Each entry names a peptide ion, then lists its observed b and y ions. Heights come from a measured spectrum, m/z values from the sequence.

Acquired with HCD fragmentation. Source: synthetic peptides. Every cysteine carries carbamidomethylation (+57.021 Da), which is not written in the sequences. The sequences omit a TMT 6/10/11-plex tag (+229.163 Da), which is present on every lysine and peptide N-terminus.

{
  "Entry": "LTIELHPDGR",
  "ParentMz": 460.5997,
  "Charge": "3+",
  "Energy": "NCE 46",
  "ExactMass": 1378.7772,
  "mz": [175.119, 222.614, 232.140, 291.143, 343.254, 347.167, 444.220, 444.302, 557.386, 581.279, 686.429, 694.363],
  "intensity": [0.130, 0.020, 1.000, 0.010, 0.350, 0.120, 0.280, 0.670, 0.270, 0.030, 0.310, 0.010],
  "label": ["y1", "y4(2+)", "y2", "y5(2+)", "b1", "y3", "y4", "b2", "b3", "y5", "b4", "y6"]
}

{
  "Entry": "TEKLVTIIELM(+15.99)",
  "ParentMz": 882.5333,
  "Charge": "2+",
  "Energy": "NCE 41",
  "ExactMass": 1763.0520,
  "mz": [166.053, 279.137, 331.218, 460.260, 515.339, 565.863, 622.405, 678.947, 743.468, 817.518, 930.602, 1029.671, 1130.719, 1243.803],
  "intensity": [0.260, 0.130, 0.030, 0.060, 0.470, 1.000, 0.490, 0.170, 0.150, 0.090, 0.090, 0.090, 0.080, 0.030],
  "label": ["y1", "y2", "b1", "b2", "b5(2+)", "b6(2+)", "b7(2+)", "b8(2+)", "b9(2+)", "b3", "b4", "b5", "b6", "b7"]
}

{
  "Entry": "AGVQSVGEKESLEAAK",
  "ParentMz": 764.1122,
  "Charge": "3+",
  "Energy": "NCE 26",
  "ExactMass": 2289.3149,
  "mz": [301.207, 358.229, 376.276, 447.313, 457.297, 518.350, 585.356, 647.393, 657.893, 667.408, 672.388, 722.414, 731.930, 760.440, 765.930, 771.456, 809.974, 822.472, 847.509, 853.490, 886.993, 917.520, 922.512, 957.520, 958.030, 967.054, 976.551, 995.565],
  "intensity": [0.428, 0.143, 0.571, 0.428, 0.571, 0.857, 0.428, 0.571, 0.428, 0.857, 0.286, 1.000, 0.286, 0.857, 0.428, 0.286, 0.286, 0.571, 0.571, 0.428, 1.000, 0.571, 0.571, 0.428, 0.428, 0.286, 0.143, 0.428],
  "label": ["b1", "b2", "y1", "y2", "b3", "y3", "b4", "y4", "b9(2+)", "y8(2+)", "b5", "b10(2+)", "y9(2+)", "y10(2+)", "b11(2+)", "b6", "y11(2+)", "b12(2+)", "y6", "y12(2+)", "b13(2+)", "y13(2+)", "b14(2+)", "b8", "b15(2+)", "y14(2+)", "y7", "y15(2+)"]
}

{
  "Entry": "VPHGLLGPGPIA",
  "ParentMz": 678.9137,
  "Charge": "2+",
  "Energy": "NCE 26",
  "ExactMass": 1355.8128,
  "mz": [300.192, 329.239, 357.213, 423.774, 452.284, 454.266, 500.811, 511.287, 529.321, 563.350, 577.848, 624.372, 634.390, 733.456, 737.456, 794.477, 846.540, 903.561, 1028.589, 1057.636],
  "intensity": [0.200, 0.140, 0.040, 0.060, 0.200, 0.520, 0.050, 0.460, 0.600, 0.110, 0.080, 0.120, 1.000, 0.280, 0.010, 0.040, 0.600, 0.650, 0.070, 0.220],
  "label": ["y3", "b1", "y4", "b6(2+)", "b7(2+)", "y5", "b8(2+)", "y6", "b9(2+)", "b3", "b10(2+)", "y7", "b11(2+)", "b5", "y8", "y9", "b6", "b7", "y11", "b9"]
}

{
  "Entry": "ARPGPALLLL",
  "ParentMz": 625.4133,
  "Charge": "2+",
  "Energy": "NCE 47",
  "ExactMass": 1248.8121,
  "mz": [132.102, 245.186, 301.207, 354.721, 390.240, 446.782, 457.308, 503.324, 559.866, 611.383, 708.435, 779.473, 793.518, 892.557, 1005.641],
  "intensity": [0.088, 0.188, 0.112, 0.188, 1.000, 0.725, 0.250, 0.225, 0.012, 0.025, 0.112, 0.375, 0.012, 0.275, 0.050],
  "label": ["y1", "y2", "b1", "b5(2+)", "b6(2+)", "b7(2+)", "b2", "b8(2+)", "b9(2+)", "b4", "b5", "b6", "y8", "b7", "b8"]
}

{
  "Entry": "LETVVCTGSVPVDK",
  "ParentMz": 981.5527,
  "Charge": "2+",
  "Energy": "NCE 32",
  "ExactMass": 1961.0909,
  "mz": [343.254, 376.276, 472.297, 491.303, 573.345, 590.371, 672.413, 687.424, 771.481, 786.492, 873.524, 930.546, 931.512, 1031.593, 1032.560, 1089.581, 1176.613, 1191.624, 1275.682, 1290.693, 1389.761, 1471.803, 1490.809, 1586.830, 1619.851],
  "intensity": [0.370, 0.820, 0.800, 0.150, 0.320, 0.020, 0.490, 1.000, 0.450, 0.100, 0.060, 0.150, 0.190, 0.150, 0.120, 0.080, 0.240, 0.240, 0.230, 0.230, 0.060, 0.040, 0.180, 0.130, 0.080],
  "label": ["b1", "y1", "b2", "y2", "b3", "y3", "b4", "y4", "b5", "y5", "y6", "y7", "b6", "y8", "b7", "b8", "b9", "y9", "b10", "y10", "y11", "b12", "y12", "b13", "y13"]
}

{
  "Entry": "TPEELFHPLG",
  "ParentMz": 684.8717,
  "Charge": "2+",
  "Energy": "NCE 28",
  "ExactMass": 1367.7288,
  "mz": [189.123, 286.176, 331.218, 423.235, 542.287, 557.313, 570.303, 590.814, 647.356, 683.388, 686.356, 799.440, 812.430, 946.508, 1038.526, 1083.567],
  "intensity": [0.030, 0.970, 0.130, 0.120, 1.000, 0.040, 0.020, 0.140, 0.410, 0.030, 0.120, 0.220, 0.010, 0.710, 0.060, 0.610],
  "label": ["y2", "y3", "b1", "y4", "b7(2+)", "b3", "y5", "b8(2+)", "b9(2+)", "y6", "b4", "b5", "y7", "b6", "y9", "b7"]
}